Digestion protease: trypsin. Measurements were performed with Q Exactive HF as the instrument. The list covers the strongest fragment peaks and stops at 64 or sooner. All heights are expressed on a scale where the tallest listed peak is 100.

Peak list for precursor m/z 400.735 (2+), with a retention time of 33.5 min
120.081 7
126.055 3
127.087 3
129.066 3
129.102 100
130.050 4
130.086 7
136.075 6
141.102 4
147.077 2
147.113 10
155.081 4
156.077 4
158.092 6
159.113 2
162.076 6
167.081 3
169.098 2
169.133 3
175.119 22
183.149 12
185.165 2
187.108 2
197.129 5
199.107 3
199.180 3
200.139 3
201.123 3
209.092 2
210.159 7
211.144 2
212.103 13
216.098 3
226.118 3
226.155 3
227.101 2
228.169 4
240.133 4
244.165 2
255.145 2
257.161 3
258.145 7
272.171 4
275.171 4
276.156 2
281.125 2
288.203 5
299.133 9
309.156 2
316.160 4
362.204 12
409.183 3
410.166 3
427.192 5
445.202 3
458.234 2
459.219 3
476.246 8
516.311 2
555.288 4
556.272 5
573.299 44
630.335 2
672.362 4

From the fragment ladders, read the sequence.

The precursor, m/z 400.735 with charge state 2+, has neutral mass 799.455 Da.

y ions in order from the C-terminus, measured from water plus a proton (19.018):
y1 147.113: +128.095 = K
y2 275.171: +128.058 = Q
y3 362.204: +87.033 = S
y4 476.246: +114.042 = N
y5 573.299: +97.053 = P
y6 672.362: +99.063 = V
Gap from the last y ion to MH+: 128.10 = K

The matching peptide is KVPNSQK; 799.455 Da is its calculated mass.

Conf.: 99%
Fragment ions: {"y1-H2O+": 129.10, "y1-NH3+": 130.09, "y1+": 147.11, "b2-H2O+": 210.16, "b2-NH3+": 211.14, "b2+": 228.17, "y2-H2O+": 257.16, "y2-NH3+": 258.15, "y2+": 275.17, "internal PNS-H2O": 281.13, "internal PNS": 299.13, "y3+": 362.20, "internal PNSQ": 427.19, "y4-H2O+": 458.23, "y4-NH3+": 459.22, "y4+": 476.25, "y5-H2O+": 555.29, "y5-NH3+": 556.27, "y5+": 573.30, "y6+": 672.36}